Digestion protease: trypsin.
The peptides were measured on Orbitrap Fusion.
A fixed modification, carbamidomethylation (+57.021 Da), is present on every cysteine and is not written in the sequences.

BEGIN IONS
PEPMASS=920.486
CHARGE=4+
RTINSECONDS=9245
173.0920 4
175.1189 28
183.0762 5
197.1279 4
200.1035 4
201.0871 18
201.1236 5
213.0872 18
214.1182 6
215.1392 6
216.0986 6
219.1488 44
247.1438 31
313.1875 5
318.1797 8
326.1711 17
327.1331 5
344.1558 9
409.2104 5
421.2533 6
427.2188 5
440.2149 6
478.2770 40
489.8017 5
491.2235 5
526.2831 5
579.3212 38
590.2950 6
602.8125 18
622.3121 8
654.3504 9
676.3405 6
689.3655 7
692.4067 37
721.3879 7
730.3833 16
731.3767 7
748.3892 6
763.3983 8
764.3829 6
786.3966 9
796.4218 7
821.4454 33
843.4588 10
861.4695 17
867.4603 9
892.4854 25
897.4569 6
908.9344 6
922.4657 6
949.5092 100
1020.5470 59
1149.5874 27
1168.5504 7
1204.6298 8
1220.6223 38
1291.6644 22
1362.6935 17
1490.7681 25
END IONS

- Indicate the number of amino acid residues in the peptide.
  The peptide is 36 residues long.

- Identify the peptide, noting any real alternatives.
  1. FVAESTLLSQQFVVNPDLTVGAAAAEAGAEITGFVR (90%)

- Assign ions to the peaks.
  173.0920 AE-CO internal | 175.1189 y1 | 183.0762 AE-H2O internal | 197.1279 TL-H2O internal | 200.1035 GAA internal | 201.0871 AE internal | 201.1236 LS internal | 213.0872 PD internal | 214.1182 VN internal | 215.1392 TL internal | 216.0986 SQ internal | 219.1488 a2 | 247.1438 b2 | 313.1875 VVN internal | 318.1797 b3 | 326.1711 PDL internal | 344.1558 SQQ internal | 421.2533 y3 | 427.2188 PDLT internal | 440.2149 NPDL internal | 478.2770 y4 | 491.2235 SQQF internal | 526.2831 PDLTV internal | 579.3212 y5 | 692.4067 y6 | 730.3833 b7-H2O | 748.3892 b7 | 821.4454 y7 | 843.4588 b8-H2O | 861.4695 b8 | 892.4854 y8 | 949.5092 y9 | 1020.5470 y10 | 1149.5874 y11 | 1204.6298 b11 | 1220.6223 y12 | 1291.6644 y13 | 1362.6935 y14 | 1490.7681 y16

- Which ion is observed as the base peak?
  Peak at m/z 949.5092, assigned y9: the last 9 residues (GAEITGFVR), charge 1+.

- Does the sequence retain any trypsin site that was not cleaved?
  There are none.

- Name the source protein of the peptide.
  Elongation factor Ts (tsf, Q5LRZ5, Ruegeria pomeroyi), residues 232 to 267.